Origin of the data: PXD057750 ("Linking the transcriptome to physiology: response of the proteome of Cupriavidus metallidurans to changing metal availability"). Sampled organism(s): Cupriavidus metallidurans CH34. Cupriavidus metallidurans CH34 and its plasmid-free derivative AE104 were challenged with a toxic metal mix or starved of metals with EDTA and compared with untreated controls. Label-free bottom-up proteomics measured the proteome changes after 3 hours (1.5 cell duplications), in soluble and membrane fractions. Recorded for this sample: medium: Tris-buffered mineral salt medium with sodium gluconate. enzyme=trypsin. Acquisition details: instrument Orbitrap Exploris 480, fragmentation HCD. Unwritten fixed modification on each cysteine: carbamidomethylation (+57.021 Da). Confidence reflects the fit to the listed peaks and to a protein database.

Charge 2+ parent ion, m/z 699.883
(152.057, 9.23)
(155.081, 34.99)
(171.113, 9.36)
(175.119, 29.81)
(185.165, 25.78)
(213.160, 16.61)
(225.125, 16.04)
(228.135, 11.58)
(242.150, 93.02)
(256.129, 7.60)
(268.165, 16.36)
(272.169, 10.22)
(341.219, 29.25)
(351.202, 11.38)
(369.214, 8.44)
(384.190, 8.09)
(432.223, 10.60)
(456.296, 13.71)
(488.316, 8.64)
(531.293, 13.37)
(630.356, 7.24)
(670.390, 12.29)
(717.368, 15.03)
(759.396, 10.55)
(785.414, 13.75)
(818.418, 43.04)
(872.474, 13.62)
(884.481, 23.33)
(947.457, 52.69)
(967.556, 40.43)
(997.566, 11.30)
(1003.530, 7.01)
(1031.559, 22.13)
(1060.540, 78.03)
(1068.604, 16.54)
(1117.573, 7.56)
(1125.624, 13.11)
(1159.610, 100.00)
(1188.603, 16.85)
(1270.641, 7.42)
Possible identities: {"SSVGAIVDVDALPR": 0.99}
Intensity explained: 18% | Bond coverage: 9 of 13 | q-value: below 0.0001 | Protein match: Thiamine-monophosphate kinase (thiL, Q1LIV7) | Taxon: Cupriavidus metallidurans | Observed mass: 1397.751 Da | Residues the ladder does not order: S1-V3, V9-D10, A11-L12
Peak identities: 175.119 y1+; 272.169 y2+; 456.296 y4+; 670.390 y6+; 785.414 y7+; 884.481 y8+; 997.566 y9+; 1068.604 y10+; 1125.624 y11+; 256.129 b3-H2O+; 384.190 b5-H2O+
Probably mixed in: IVANMLEVAGVER/2 at m/z 700.88, with 213.160 b2+; 630.356 y6+; 759.396 y7+; 1003.530 y9+; 1117.573 y10+; 1188.603 y11+